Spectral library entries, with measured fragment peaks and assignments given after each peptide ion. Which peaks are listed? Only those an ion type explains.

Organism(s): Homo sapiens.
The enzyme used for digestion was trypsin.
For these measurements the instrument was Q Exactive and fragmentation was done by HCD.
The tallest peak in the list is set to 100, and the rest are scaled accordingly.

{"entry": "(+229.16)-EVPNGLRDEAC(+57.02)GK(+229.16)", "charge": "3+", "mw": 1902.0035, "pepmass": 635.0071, "peak_mz": [201.087,212.102,230.170,331.218,359.212,376.276,430.286,433.298,458.280,555.334,555.809,593.327,620.331,629.335,664.365,669.377,723.371,772.905], "ab": [3,4,100,24,67,28,14,22,58,5,17,21,6,6,19,5,35,23], "ann": ["EA internal","PN internal","whole tag","a1+","b1+","y1+","a2+","y2+","b2+","b3+","b8++","y3+","b9++","parent-NH3+++","y4+","b4+","y11++","y12++"]}
Confidence in the match: 0.99

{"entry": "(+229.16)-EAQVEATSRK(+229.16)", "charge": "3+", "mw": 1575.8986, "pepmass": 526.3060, "peak_mz": [200.104,230.170,310.206,331.218,359.213,360.732,376.275,396.249,402.256,430.250,515.350,520.300,520.635,530.315,558.308,602.383,609.852,629.383,657.377,703.434,774.470,786.420,857.460,903.511,920.537], "ab": [4,100,3,5,20,3,44,30,3,22,4,3,5,10,64,17,39,4,30,12,12,31,9,10,9], "ann": ["AQ internal","whole tag","y3++","a1+","b1+","y4++","y1+","y5++","a2+","b2+","y2-NH3+","parent-H2O+++","parent-NH3+++","a3+","b3+","y3-NH3+","y9++","a4+","b4+","y4-NH3+","y5-NH3+","b5+","b6+","y6-NH3+","y6+"]}
Confidence in the match: 0.99

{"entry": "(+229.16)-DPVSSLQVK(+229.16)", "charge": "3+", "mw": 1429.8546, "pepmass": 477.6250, "peak_mz": [230.170,242.150,345.197,376.276,442.250,475.344,513.323,541.318,585.390,586.375,600.353,603.404,610.340,628.351,687.387,697.372,715.383,800.472,810.456,828.468,956.527], "ab": [53,5,54,100,35,56,11,20,4,23,2,22,22,16,11,37,28,2,4,2,2], "ann": ["whole tag","LQ internal","b1+","y1+","b2+","y2+","a3+","b3+","y3-H2O+","y3-NH3+","a4+","y3+","b4-H2O+","b4+","a5+","b5-H2O+","b5+","a6+","b6-H2O+","b6+","b7+"]}
Confidence in the match: 0.99

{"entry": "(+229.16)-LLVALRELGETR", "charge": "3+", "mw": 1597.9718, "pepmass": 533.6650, "peak_mz": [157.133,158.092,175.119,185.128,230.170,259.140,276.167,315.260,343.254,448.319,456.338,462.230,512.839,555.408,575.315,597.893,626.445,628.870,662.414,704.358,739.529,843.432,956.517,1007.645,1027.553,1126.618], "ab": [10,21,55,16,46,12,100,13,32,8,46,22,7,43,24,18,51,10,34,19,8,13,9,8,18,9], "ann": ["AL-CO internal","y1-NH3+","y1+","AL internal","whole tag","y2-NH3+","y2+","a1+","b1+","b6++","b2+","y4+","b7++","b3+","y5+","b9++","b4+","y11++","b10++","y6+","b5+","y7-NH3+","y8-NH3+","b7-NH3+","y9-NH3+","y10-NH3+"]}
Confidence in the match: 0.99

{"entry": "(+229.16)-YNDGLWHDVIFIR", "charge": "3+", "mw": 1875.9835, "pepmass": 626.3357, "peak_mz": [120.081,136.076,158.092,159.092,175.119,187.108,213.160,215.103,230.170,233.165,253.093,261.160,271.176,288.203,324.146,328.187,352.162,360.229,365.239,393.233,418.245,435.272,439.173,450.258,465.246,475.255,507.277,534.786,548.356,615.791,622.304,647.425,651.327,665.325,679.325,762.452,764.414,792.409,899.510,950.494,978.489,1085.589], "ab": [17,10,9,100,42,5,5,11,42,15,31,12,13,7,11,14,11,4,10,15,14,15,9,20,8,6,19,7,22,23,74,63,6,5,96,84,67,83,38,15,22,10], "ann": ["Imm-F","Imm-Y","y1-NH3+","Imm-W","y1+","DV-CO internal","VI internal","DV internal","whole tag","IF-CO internal","HD internal","IF internal","y2-NH3+","y2+","WH internal","DVI internal","HDV internal","VIF internal","a1+","b1+","y3-NH3+","y3+","WHD internal","y7++","HDVI internal","DVIF internal","b2+","y8-NH3++","y4+","b8++","b3+","y5+","a4+","b9++","b4+","y6+","a5+","b5+","y7+","a6+","b6+","y8+"]}
Confidence in the match: 0.99

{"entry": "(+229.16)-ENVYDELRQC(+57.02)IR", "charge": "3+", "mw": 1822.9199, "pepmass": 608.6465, "peak_mz": [136.076,158.092,175.119,230.170,279.098,288.203,331.218,359.213,423.242,431.208,445.262,448.233,473.256,478.756,479.256,487.764,544.330,558.281,559.266,572.324,576.292,624.822,676.342,715.367,733.365,735.385,768.868,828.451,850.414,957.495,979.457,1072.521,1235.582], "ab": [83,16,82,66,15,12,15,31,77,8,15,18,100,10,10,76,51,11,13,85,48,9,7,35,20,20,20,19,87,19,30,26,21], "ann": ["Imm-Y","y1-NH3+","y1+","whole tag","YD internal","y2+","a1+","b1+","y6++","y3-NH3+","a2+","y3+","b2+","y7-H2O++","y7-H2O++ 13C","y7++","a3+","y4-H2O+","y4-NH3+","b3+","y4+","b8++","y10++","y5-NH3+","y11++","b4+","b10++","y6-NH3+","b5+","y7-NH3+","b6+","y8-NH3+","y9-NH3+"]}
Confidence in the match: 0.99